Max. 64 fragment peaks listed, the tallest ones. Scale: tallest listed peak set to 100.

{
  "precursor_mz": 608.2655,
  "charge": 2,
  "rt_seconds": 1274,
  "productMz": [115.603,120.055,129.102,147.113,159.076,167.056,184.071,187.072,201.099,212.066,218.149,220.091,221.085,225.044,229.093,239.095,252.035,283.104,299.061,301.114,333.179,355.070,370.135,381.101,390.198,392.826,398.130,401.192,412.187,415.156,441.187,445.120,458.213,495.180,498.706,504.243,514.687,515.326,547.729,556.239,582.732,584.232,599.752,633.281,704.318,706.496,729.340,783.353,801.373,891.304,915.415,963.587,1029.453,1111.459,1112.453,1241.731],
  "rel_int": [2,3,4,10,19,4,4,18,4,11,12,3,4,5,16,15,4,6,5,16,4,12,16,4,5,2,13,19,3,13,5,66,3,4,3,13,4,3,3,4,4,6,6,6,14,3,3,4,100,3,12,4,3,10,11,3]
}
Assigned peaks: y1-H2O (129.10) | y1 (147.11) | a2 (159.08) | b2 (187.07) | internal NN-CO (201.10) | y2 (218.15) | internal NN (229.09) | b3-H2O (283.10) | b3 (301.11) | y3 (333.18) | y4 (390.20) | b4-NH3 (398.13) | y8++ (401.19) | b4 (415.16) | y9++ (458.21) | b5-NH3 (495.18) | y5 (504.24) | internal PAENGD (584.23) | prec-NH3++ (599.75) | y6 (633.28) | y7 (704.32) | y8-H2O (783.35) | y8 (801.37) | y9 (915.42) | y10 (1029.45)
Peptide: DANNPAENGDAK
Estimated confidence: 0.99
Modifications: none
Chemical formula: C47H74N16O22
Calculated monoisotopic mass: 1214.5164 Da
Mass error: +0.1 ppm
Matched intensity: 59%
Backbone bonds with an ion: 10 of 11
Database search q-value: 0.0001
Observed mass: 1214.516 Da

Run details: Species sampled: Rattus norvegicus. Experimental condition: strain: Sprague-Dawley; material: primary hippocampal neurons; extract: streptavidin pull-down of biotinylated proteins. Peptides were generated by digestion with trypsin. Fragmented using HCD.